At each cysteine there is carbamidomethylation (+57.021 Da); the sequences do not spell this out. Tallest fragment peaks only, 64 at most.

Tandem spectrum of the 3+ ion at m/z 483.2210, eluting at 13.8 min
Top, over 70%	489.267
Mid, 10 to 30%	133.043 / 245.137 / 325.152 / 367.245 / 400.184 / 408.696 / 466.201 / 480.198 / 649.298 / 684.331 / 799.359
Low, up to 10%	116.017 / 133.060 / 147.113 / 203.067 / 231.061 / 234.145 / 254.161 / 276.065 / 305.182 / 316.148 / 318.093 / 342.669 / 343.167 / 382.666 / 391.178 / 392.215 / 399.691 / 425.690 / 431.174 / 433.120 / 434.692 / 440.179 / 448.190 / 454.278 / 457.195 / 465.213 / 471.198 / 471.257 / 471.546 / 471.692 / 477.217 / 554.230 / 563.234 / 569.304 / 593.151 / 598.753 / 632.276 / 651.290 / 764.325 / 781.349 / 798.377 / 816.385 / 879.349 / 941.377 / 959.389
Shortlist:
  RPISDDDCPSASK [0.99]
Modifications: only the fixed ones
Calculated monoisotopic mass: 1446.6409 Da
Error: +0.2 ppm
Matched intensity: 81%
Backbone bonds with an ion: 11 of 12
Residues whose order the peaks leave open: R1-P2
What each peak is: 489.267 (y5), 799.359 (b7), 400.184 (b7^2), 245.137 (y5^2), 480.198 (b8^2), 367.245 (b3), 649.298 (y6), 133.043 (immonium C(cam)), 684.331 (b6), 325.152 (y6^2), 959.389 (b8), 569.304 (b5), 392.215 (y4), 254.161 (b2), 454.278 (b4), 764.325 (y7), 342.669 (b6^2), 471.198 (b8-H2O^2), 477.217 (p-H2O^3), 234.145 (y2), 305.182 (y3), 471.257 (y5-H2O), 382.666 (y7^2), 433.120 (int(SDDD)), 781.349 (b7-H2O), 318.093 (int(SDD)), 391.178 (b7-H2O^2), 276.065 (int(DC)), 231.061 (int(DD)), 563.234 (b10-H2O^2), 147.113 (y1), 203.067 (int(SD)), 440.179 (y8^2), 879.349 (y8), 941.377 (b8-H2O), 598.753 (b11-H2O^2), 431.174 (y8-H2O^2), 316.148 (y6-H2O^2), 632.276 (y6-NH3)

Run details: Conditions of this sample: run type: standard. Peptides were fragmented with HCD. Source: synthetic peptides.